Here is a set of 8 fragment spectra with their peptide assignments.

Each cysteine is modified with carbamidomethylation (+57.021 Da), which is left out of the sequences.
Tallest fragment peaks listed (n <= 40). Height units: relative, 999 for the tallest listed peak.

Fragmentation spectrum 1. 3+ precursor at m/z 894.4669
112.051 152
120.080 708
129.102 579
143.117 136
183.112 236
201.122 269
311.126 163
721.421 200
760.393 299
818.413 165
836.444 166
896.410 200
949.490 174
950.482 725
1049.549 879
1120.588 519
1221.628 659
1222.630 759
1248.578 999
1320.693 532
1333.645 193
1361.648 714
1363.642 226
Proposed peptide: DLRVEFSTQDGIVTAVNDLNFSLK - 0.90
Elemental formula: C118H189N31O40
Error: +3.0 ppm
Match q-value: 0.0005
Taxon: Vibrio cholerae
Fragment assignments:
721.421	y6
836.444	y7 +D
950.482	y8 +N
1049.549	y9 +V
1120.588	y10 +A
1221.628	y11 +T
1320.693	y12 +V
818.413	y22³⁺
760.393	b6
1248.578	b11
1361.648	b12 +I
129.102	y1-H2O
201.122	a2
120.080	F immonium
1222.630	y11 13C

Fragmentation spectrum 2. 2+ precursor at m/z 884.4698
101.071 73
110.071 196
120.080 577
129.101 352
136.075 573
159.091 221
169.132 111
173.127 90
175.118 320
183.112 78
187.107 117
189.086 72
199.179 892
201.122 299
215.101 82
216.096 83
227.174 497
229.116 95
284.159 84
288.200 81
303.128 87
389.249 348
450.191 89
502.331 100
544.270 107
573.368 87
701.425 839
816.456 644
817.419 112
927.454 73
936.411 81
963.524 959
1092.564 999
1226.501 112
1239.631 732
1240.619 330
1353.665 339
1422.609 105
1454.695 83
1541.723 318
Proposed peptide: LISTNFEFDGAAITIR - 0.99
Elemental formula: C80H126N20O25
Error: +2.7 ppm
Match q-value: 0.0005
Taxon: Vibrio cholerae
Fragment assignments:
175.118	y1 +R
288.200	y2 +I
389.249	y3 +T
502.331	y4 +I
573.368	y5 +A
701.425	y7 +GA
816.456	y8 +D
963.524	y9 +F
1092.564	y10 +E
1239.631	y11 +F
1353.665	y12 +N
227.174	b2 +LI
199.179	a2
173.127	int IS-CO
183.112	int IS-H2O
189.086	int ST
201.122	int IS
216.096	int TN
303.128	int STN
120.080	F immonium

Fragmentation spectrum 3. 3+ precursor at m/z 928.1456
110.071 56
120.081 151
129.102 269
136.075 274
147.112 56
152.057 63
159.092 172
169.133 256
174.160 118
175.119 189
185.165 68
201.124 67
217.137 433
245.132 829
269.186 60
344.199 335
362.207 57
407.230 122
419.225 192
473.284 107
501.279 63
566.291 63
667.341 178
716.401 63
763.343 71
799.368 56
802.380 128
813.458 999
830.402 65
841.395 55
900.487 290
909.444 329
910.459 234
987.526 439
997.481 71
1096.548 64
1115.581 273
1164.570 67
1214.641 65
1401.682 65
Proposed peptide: IMVIDSIQVM[+15.9949]HVADVQSSPGSVAQVR - 0.90
Elemental formula: C118H200N34O39S2
Error: -0.1 ppm
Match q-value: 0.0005
Taxon: Vibrio cholerae
Fragment assignments:
175.119	y1 +R
473.284	y4 +AQV
716.401	y7 +GSV
813.458	y8 +P
407.230	y8²⁺
987.526	y10 +SS
1115.581	y11 +Q
1214.641	y12 +V
245.132	b2 +IM
344.199	b3 +V
900.487	b8
997.481	y19-NH3²⁺
217.137	a2
201.124	int SI
110.071	H immonium

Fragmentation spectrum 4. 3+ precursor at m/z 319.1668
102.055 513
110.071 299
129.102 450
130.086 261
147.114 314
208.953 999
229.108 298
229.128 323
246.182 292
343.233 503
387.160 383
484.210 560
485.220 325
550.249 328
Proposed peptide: DRDPEPVK - 0.99
Elemental formula: C40H66N12O15
Error: +1.6 ppm
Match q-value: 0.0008
Taxon: Vibrio cholerae
Fragment assignments:
147.114	y1 +K
246.182	y2 +V
343.233	y3 +P
387.160	b3 +DRD
484.210	b4 +P
129.102	y1-H2O
130.086	y1-NH3
102.055	E immonium

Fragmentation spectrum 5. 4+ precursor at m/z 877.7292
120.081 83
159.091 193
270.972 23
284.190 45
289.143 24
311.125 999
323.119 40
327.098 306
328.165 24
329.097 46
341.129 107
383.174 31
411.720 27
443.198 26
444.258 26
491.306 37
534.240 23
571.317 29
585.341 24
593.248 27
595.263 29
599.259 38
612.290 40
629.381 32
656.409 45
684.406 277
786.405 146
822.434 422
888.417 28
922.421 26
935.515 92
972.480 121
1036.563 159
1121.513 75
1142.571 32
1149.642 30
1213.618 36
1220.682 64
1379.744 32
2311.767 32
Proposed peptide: LFGGPLVPFTFWGWQAIIVSAAITLPLGYTSGK - 0.90
Elemental formula: C173H255N37O41
Error: -3.7 ppm
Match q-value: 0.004
Taxon: Vibrio cholerae
Fragment assignments:
612.290	y6
822.434	y8 +PL
411.720	y8²⁺
935.515	y9 +L
1036.563	y10 +T
1149.642	y11 +I
1220.682	y12 +A
585.341	b6
684.406	b7 +V
595.263	y6-NH3
656.409	a7
120.081	F immonium
159.091	W immonium

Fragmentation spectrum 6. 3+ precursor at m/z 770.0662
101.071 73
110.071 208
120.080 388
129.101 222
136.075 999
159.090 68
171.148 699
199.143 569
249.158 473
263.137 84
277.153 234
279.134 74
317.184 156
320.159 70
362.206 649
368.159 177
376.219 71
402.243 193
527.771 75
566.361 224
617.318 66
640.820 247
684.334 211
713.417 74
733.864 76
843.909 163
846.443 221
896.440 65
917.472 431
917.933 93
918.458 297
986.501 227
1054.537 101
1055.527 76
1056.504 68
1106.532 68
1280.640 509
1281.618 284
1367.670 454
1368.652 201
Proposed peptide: VVYLFGYVSPEHAEMAIGVAR - 0.99
Elemental formula: C107H162N26O29S
Error: +2.0 ppm
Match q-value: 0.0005
Taxon: Vibrio cholerae
Fragment assignments:
402.243	y4
846.443	y8
917.472	y9 +A
1054.537	y10 +H
527.771	y10²⁺
1280.640	y12 +PE
640.820	y12²⁺
1367.670	y13 +S
684.334	y13²⁺
733.864	y14²⁺ +V
843.909	y16²⁺ +GY
1055.527	y19²⁺ +YLF
199.143	b2 +VV
362.206	b3 +Y
171.148	a2
249.158	int YL-CO
263.137	int VY
277.153	int YL
320.159	int GYV
368.159	int FGY
376.219	int VYL
110.071	H immonium
120.080	F immonium
136.075	Y immonium

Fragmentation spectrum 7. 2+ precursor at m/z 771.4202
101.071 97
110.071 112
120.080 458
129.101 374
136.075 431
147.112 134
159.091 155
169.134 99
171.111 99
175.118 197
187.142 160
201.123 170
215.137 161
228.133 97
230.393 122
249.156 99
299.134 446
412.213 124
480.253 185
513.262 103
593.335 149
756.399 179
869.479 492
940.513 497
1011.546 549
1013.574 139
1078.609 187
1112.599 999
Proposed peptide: SGATITAALYLGFTR - 0.99
Elemental formula: C70H112N18O21
Error: +0.6 ppm
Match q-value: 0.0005
Taxon: Vibrio cholerae
Fragment assignments:
175.118	y1 +R
480.253	y4 +GFT
593.335	y5 +L
756.399	y6 +Y
869.479	y7 +L
940.513	y8 +A
1011.546	y9 +A
1112.599	y10 +T
299.134	b4-H2O
412.213	b5-H2O
513.262	b6-H2O
171.111	int LG
187.142	int TI-CO
215.137	int TI
120.080	F immonium
136.075	Y immonium

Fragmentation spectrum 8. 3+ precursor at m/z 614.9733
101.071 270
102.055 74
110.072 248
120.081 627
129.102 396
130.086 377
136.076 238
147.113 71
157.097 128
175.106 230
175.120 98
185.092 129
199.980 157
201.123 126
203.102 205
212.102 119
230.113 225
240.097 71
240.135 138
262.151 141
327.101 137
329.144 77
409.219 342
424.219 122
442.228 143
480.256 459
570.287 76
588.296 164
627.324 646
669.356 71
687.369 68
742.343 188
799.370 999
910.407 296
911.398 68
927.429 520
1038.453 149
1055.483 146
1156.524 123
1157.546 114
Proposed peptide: TTGSIQVTQQGDFAFSR - 0.99
Elemental formula: C79H123N23O28
Error: +3.9 ppm
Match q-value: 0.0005
Taxon: Vibrio cholerae
Fragment assignments:
175.120	y1 +R
262.151	y2 +S
409.219	y3 +F
480.256	y4 +A
627.324	y5 +F
742.343	y6 +D
799.370	y7 +G
927.429	y8 +Q
1055.483	y9 +Q
1156.524	y10 +T
203.102	b2 +TT
588.296	b6
687.369	b7 +V
910.407	y8-NH3
1038.453	y9-NH3
185.092	b2-H2O
329.144	b4-H2O
442.228	b5-H2O
570.287	b6-H2O
669.356	b7-H2O
175.106	a2
201.123	int SI
212.102	int TQ-H2O
230.113	int TQ
101.071	Q immonium
120.081	F immonium

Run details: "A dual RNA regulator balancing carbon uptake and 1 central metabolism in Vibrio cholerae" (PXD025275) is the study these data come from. The sample originates from Vibrio cholerae O1 biovar El Tor str. N16961. Co-immunoprecipitation proteomics to identify proteins binding the small protein VcdP in Vibrio cholerae. Wild-type cells carrying an empty vector control or a SPA-tagged VcdP over-expression plasmid were pulled down with anti-FLAG antibody, in three replicates each. Anti-FLAG co-immunoprecipitation from mid-log LB cultures; SP3 cleanup, reduction, alkylation, trypsin digestion; nanoLC on Acclaim PepMap C18 (50 cm) coupled to Q Exactive Plus; Proteome Discoverer SequestHT search. Recorded for this sample: material: cell lysate immunoprecipitate; genotype: wild type with SPA-tagged vcdP over-expression plasmid; treatment: anti-FLAG pull-down; medium: LB; time: mid-log phase. Peptides were produced with trypsin as the protease. Acquisition details: instrument Q Exactive Plus, fragmentation HCD.